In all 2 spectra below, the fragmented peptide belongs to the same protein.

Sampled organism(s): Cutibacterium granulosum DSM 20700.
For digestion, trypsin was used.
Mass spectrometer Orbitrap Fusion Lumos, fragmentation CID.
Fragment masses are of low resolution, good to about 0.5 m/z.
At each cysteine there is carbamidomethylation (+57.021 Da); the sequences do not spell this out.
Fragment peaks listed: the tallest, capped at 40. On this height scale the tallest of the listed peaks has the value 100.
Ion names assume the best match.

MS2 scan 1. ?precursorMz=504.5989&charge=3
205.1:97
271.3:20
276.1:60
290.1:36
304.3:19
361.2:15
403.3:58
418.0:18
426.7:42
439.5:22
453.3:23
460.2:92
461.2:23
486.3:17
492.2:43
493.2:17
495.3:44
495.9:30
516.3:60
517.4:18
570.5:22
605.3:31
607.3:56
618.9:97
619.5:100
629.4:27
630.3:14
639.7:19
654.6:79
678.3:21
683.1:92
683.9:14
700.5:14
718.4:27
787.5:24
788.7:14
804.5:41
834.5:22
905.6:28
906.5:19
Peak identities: 290.1 -> y2 +DR | 403.3 -> y3 +L | 460.2 -> y4 +G | 678.3 -> y6 +AF | 570.5 -> y11^2 | 618.9 -> y12^2 +P | 654.6 -> y13^2 +A | 683.1 -> y14^2 +G | 205.1 -> b2 +FG | 276.1 -> b3 +A | 361.2 -> b8^2 | 834.5 -> b9 +I | 418.0 -> b9^2 | 304.3 -> b6^2 or y5^2 | 453.3 -> y9^2 or b10^2 | 607.3 -> y5 or b6 | 905.6 -> y9 or b10 | 461.2 -> y4 13C
Peptide: FGAPPHGGIAFGLDR (prob. 99%)

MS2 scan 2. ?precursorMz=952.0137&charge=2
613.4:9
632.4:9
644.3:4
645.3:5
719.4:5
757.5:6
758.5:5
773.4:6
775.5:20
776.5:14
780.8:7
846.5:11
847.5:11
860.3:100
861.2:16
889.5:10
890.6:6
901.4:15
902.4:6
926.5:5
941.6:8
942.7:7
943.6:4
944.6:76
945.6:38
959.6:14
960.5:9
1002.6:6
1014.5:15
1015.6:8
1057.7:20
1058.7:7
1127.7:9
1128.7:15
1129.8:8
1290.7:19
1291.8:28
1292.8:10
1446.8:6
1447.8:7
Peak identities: 632.4 -> y5 | 719.4 -> y6 +S | 847.5 -> y7 +Q | 944.6 -> y8 +P | 1057.7 -> y9 +L | 1128.7 -> y10 +A | 1291.8 -> y11 +Y | 860.3 -> y15^2 | 775.5 -> b7 | 846.5 -> b8 +A | 959.6 -> b9 +L | 926.5 -> y8-H2O | 757.5 -> b7-H2O | 941.6 -> b9-H2O | 945.6 -> y8 13C | 960.5 -> b9 13C | 1058.7 -> y9 13C | 1129.8 -> y10 13C | 1292.8 -> y11 13C
Peptide: LAPGSWYALPQSPQLFK (prob. 99%)

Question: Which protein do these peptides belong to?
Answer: Aspartate--tRNA(Asp/Asn) ligase (aspS, U1FEL5).

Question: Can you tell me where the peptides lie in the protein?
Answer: LAPGSWYALPQSPQLFK (184-200), FGAPPHGGIAFGLDR (526-540).

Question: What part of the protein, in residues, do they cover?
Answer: 5% of the protein: 32 of 603 residues.